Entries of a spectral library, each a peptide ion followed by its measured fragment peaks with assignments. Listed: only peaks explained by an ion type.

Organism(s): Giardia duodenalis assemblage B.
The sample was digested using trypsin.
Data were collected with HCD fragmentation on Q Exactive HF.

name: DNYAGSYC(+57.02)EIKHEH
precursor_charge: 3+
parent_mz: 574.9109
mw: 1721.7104
mz_array: [1259.5321,1115.4962,952.4305,792.3962,747.3303,665.7969,663.3544,630.2784,601.7649,558.2515,550.2730,476.7168,422.1786,393.1392,376.1139,285.1195,267.1086,230.0771,213.0500,212.0664,202.0834,156.0767,145.0602,136.0758,133.0429]
intensity_array: [70,80,176,126,101,291,122,410,113,126,203,107,270,153,92,111,197,970,216,174,178,756,89,1000,94]
annotation: ["y10","y8","y7","y6","y12^2","y11^2","y5","y10^2","y9^2","y8^2","y4","y7^2","y3","b3","b3-NH3","y2","y2-H2O","b2","b2-NH3","b2-H2O","a2","y1","internal GS","imm Y","imm C(cam)"]
Probability correct: 0.99

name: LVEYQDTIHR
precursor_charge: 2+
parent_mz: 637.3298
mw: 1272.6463
mz_array: [1061.4987,932.4570,769.3966,752.3738,641.3337,633.3218,628.3259,526.3082,522.2450,342.2018,312.1767,213.1596,185.1647,175.1187,136.0758,110.0716,102.0554,101.0714]
intensity_array: [548,407,243,199,242,199,175,192,148,141,162,479,1000,455,254,310,132,246]
annotation: ["y8","y7","y6","y6-NH3","y5","b5","parent-H2O^2","y4","y8-H2O^2","b3","y2","b2","a2","y1","imm Y","imm H","imm E","imm Q"]
Probability correct: 0.99

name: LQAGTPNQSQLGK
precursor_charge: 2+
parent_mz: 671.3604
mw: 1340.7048
mz_array: [1100.5688,1082.5577,1029.5288,1011.5165,972.5121,871.4628,854.4425,774.4101,668.3344,662.8474,662.3572,660.3691,605.8134,541.7836,532.3075,471.2547,453.2451,445.2764,436.2338,340.1606,317.2180,313.1862,242.1497,230.1130,225.1232,214.1548,212.1033,204.1338,200.1029,147.1129,129.1023,101.0713]
intensity_array: [615,90,275,55,97,842,55,55,49,59,62,47,100,66,127,49,67,53,139,100,86,180,1000,95,305,69,66,188,55,82,182,52]
annotation: ["y11","y11-H2O","y10","y10-H2O","y9","y8","y8-NH3","y7","internal PNQSQL","parent-NH3^2","parent-H2O^2","y6","y12-H2O^2","y11-H2O^2","y5","b5","b5-H2O","y4","y8^2","internal PNQ","y3","b3","b2","internal AGT","b2-NH3","a2","internal PN","y2","internal QA","y1","y1-H2O","imm Q"]
Probability correct: 0.99

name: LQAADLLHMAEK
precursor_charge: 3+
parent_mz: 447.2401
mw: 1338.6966
mz_array: [956.4813,841.4624,728.3746,615.2929,605.2977,478.7433,478.2295,347.1907,276.1559,258.1436,242.1504,225.1234,147.1128,130.0863,129.1022,110.0715,104.0530,101.0711]
intensity_array: [172,128,264,355,183,102,223,164,98,153,283,184,521,368,1000,445,126,143]
annotation: ["y8","y7","y6","y5","y11-NH3^2","y8^2","y4","y3","y2","y2-H2O","b2","b2-NH3","y1","y1-NH3","y1-H2O","imm H","imm M","imm Q"]
Probability correct: 0.99

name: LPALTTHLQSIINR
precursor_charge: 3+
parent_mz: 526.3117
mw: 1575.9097
mz_array: [1182.6517,1081.6127,980.5688,843.5064,732.4104,730.4217,713.3989,683.8924,648.3773,621.3349,602.3609,591.8342,541.3115,490.7837,453.2475,402.2456,340.1622,289.1616,282.1808,211.1439,183.1489,175.1190,110.0715]
intensity_array: [181,228,423,800,136,1000,101,535,343,217,717,182,107,109,143,178,112,132,287,361,484,606,659]
annotation: ["y10","y9","y8","y7","y13^2","y6","y6-NH3","y12^2","y11^2","internal PALTTH","y5","y10^2","y9^2","y8^2","internal LTTH","y3","internal TTH","y2","b3","b2","a2","y1","imm H"]
Probability correct: 0.99